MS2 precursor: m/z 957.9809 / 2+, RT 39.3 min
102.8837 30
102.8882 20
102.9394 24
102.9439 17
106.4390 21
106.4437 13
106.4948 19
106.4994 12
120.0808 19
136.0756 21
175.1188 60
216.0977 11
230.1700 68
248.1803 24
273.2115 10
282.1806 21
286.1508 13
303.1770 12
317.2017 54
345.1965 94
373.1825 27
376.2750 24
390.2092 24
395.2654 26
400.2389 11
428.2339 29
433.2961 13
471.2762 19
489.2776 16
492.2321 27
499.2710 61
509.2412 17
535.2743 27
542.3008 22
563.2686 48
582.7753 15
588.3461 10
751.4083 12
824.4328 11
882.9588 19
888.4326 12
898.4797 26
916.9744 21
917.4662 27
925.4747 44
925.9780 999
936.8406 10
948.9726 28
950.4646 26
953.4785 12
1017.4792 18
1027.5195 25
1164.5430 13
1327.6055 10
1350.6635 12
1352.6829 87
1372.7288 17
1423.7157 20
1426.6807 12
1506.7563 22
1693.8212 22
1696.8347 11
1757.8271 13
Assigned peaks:
120.0808	immonium F
136.0756	immonium Y
175.1188	y1
230.1700	whole tag
286.1508	y2-17
303.1770	y2
317.2017	a1
345.1965	b1
373.1825	y3-17
390.2092	y3
428.2339	b2-64
489.2776	y4
492.2321	b2
499.2710	b3-64
535.2743	a3
563.2686	b3
588.3461	y5
751.4083	y6
824.4328	b6-64
888.4326	b6
898.4797	y7
925.9780	parent-64(2+)
948.9726	parent-18(2+)
953.4785	b7-64
1017.4792	b7
1027.5195	y8
1164.5430	b8
1327.6055	b9
1352.6829	y11
1423.7157	y12
1426.6807	b10
1506.7563	y13-64
Leading candidate: (tmt)-DM(ox)APVEEFYVVSQR
Confidence: 0.99
Close rivals: none
Chemical formula: C82[13C]4H132N19[15N]O27S; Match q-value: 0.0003; From protein: DUF4198 domain-containing protein (DQK91_18590, A0A6P1ZCS2); Protein positions: 55-68; Taxon: Oceanidesulfovibrio marinus; Observed mass: 1913.947 Da; Cleavage: one end was not made by the enzyme; Residues the ladder does not order: P4-E6

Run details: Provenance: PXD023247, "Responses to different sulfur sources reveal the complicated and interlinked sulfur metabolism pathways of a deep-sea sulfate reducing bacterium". Species of origin: Oceanidesulfovibrio marinus. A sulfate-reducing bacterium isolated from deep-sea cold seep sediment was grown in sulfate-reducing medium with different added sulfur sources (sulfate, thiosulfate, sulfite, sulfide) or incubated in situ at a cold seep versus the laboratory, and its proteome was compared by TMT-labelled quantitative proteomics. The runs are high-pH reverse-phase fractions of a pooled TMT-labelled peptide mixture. The sample: run type: fraction series; strain: CS1; material: cells. The proteins underwent trypsin digestion. Instrument = Q Exactive Plus; fragmentation = HCD.